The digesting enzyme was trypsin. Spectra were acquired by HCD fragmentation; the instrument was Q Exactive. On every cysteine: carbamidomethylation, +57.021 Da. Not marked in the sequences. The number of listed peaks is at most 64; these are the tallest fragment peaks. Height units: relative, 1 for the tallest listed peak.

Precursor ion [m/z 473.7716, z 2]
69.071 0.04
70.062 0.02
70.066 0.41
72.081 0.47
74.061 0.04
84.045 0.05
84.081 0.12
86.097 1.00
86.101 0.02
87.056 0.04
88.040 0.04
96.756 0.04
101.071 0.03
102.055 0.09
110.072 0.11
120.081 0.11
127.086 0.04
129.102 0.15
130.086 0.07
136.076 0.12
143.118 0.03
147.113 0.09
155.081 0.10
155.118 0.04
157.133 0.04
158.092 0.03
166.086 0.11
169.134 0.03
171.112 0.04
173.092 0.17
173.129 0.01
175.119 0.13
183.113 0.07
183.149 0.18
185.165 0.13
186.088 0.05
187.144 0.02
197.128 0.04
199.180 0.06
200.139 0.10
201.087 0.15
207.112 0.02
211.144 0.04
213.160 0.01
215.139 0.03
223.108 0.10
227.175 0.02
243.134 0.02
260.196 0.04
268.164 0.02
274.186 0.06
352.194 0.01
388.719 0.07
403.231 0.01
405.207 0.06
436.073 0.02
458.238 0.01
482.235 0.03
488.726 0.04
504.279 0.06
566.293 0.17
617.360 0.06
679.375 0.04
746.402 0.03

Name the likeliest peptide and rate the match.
{"IGPIYEVR": 0.99}

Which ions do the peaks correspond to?
70.066 = imm. P; 72.081 = imm. V; 84.045 = imm. E-H2O; 86.097 = imm. L/I; 102.055 = imm. E; 127.086 = GP-CO internal; 136.076 = imm. Y; 143.118 = a2; 155.081 = GP internal; 158.092 = y1-NH3; 171.112 = b2; 175.119 = y1; 183.149 = PI-CO internal; 211.144 = PI internal; 268.164 = b3; 274.186 = y2; 388.719 = y6 2+; 403.231 = y3; 566.293 = y4; 679.375 = y5

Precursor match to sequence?
Theory gives m/z 473.7715; the error is then +0.3 ppm.